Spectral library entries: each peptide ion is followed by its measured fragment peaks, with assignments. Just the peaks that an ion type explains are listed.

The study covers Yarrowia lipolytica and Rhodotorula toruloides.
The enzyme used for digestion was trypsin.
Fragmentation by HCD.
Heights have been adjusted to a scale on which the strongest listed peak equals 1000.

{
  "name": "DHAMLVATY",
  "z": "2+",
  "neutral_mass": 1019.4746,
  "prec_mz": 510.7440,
  "masses": [110.070, 136.075, 145.096, 173.091, 182.080, 225.097, 253.092, 265.117, 283.128, 306.118, 316.168, 324.129, 334.165, 336.154, 354.164, 369.682, 415.237, 420.206, 427.175, 435.222, 437.158, 444.224, 455.170, 501.738, 540.260, 550.245, 568.254, 649.309, 667.322, 679.347, 710.366, 720.349, 738.359, 750.384, 811.411, 821.396, 839.406],
  "heights": [26, 348, 67, 134, 939, 37, 275, 118, 713, 25, 42, 291, 41, 319, 35, 58, 25, 64, 39, 67, 29, 60, 396, 565, 104, 42, 777, 48, 1000, 29, 77, 34, 859, 92, 40, 185, 242],
  "assignment": ["Imm-H", "Imm-Y", "internal-AT-CO", "internal-AT", "y1", "a2", "b2", "y2-H2O", "y2", "b3-H2O", "internal-AML", "b3", "b6++", "y3-H2O", "y3", "b7++", "internal-AMLV", "b8++", "a4", "y4-H2O", "b4-H2O", "y8-H2O++", "b4", "p-H2O++", "a5", "b5-H2O", "b5", "b6-H2O", "b6", "y6-H2O", "a7", "b7-H2O", "b7", "y7-H2O", "a8", "b8-H2O", "b8"]
}
Posterior probability: 0.99

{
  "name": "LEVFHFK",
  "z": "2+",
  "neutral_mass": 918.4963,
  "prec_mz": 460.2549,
  "masses": [110.071, 120.081, 129.102, 130.086, 147.113, 215.139, 243.134, 257.139, 276.171, 285.135, 294.182, 339.193, 342.203, 384.204, 394.709, 403.712, 413.228, 431.241, 432.202, 513.247, 531.273, 578.309, 677.378, 788.407, 806.419],
  "heights": [154, 56, 49, 40, 64, 692, 578, 45, 18, 188, 143, 35, 37, 223, 90, 23, 23, 214, 80, 59, 94, 353, 1000, 114, 536],
  "assignment": ["Imm-H", "Imm-F", "y1-H2O", "y1-NH3", "y1", "a2", "b2", "internal-FH-CO", "y2-H2O", "internal-FH", "y2", "y5++", "b3", "internal-VFH", "y6-H2O++", "y6++", "y3-H2O", "y3", "internal-FHF", "internal-EVFH", "internal-VFHF", "y4", "y5", "y6-H2O", "y6"]
}
Posterior probability: 0.99